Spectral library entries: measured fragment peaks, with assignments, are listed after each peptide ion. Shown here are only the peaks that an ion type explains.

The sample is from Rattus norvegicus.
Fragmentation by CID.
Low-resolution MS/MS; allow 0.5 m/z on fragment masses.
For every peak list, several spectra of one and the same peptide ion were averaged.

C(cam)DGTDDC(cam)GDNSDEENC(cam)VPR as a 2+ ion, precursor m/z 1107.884
531.3 433 y4
645.3 867 y5
646.3 456 y5 iso1
664.2 283 b6
774.4 705 y6
775.4 291 y6 iso1
903.4 999 y7
904.4 420 y7 iso1
970.6 710 y17++
996.2 507 b9
997.2 261 b9 iso1
1018.4 569 y8
1019.4 303 y8 iso1
1219.4 931 y10
1220.4 573 y10 iso1
1312.2 345 b12
1313.3 250 b12 iso1
1391.4 710 y12
1392.5 467 y12 iso1
1534.4 254 y13-NH3
1551.4 701 y13
1552.5 622 y13 iso1
1666.5 536 y14
1667.5 461 y14 iso1
1925.4 325 b17-H2O
1926.5 399 b17-H2O iso1
1943.4 424 b17
1944.4 421 b17 iso1
Assignment confidence: 0.99

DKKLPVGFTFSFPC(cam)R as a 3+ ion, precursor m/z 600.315
432.2 891 y3
433.2 111 y3 iso1
443.3 125 b8++
494.0 406 b9++
567.5 578 b10++
579.3 630 y4
580.4 159 y4 iso1
657.8 136 y11++
666.3 999 y5
667.4 280 y5 iso1
684.5 533 b12++
778.6 204 y13++
813.4 500 y6
814.4 220 y6 iso1
885.5 120 b8
Assignment confidence: 0.99

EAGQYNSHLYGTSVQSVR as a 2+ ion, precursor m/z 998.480
489.4 107 y4
531.0 96 b5-H2O
675.3 289 y6
776.3 142 y7
833.4 853 y8
834.4 310 y8 iso1
869.1 152 b8-H2O
887.4 152 b8
898.5 218 y16++
934.1 129 y17++
979.4 273 y9-NH3
983.4 197 b9-NH3
989.3 999 precursor-H2O++
996.3 594 y9
1109.5 447 y10
1110.4 200 y10 iso1
1163.4 206 b10
1164.5 120 b10 iso1
1246.7 297 y11
1247.6 238 y11 iso1
1333.4 235 y12
1334.5 112 y12 iso1
Assignment confidence: 0.99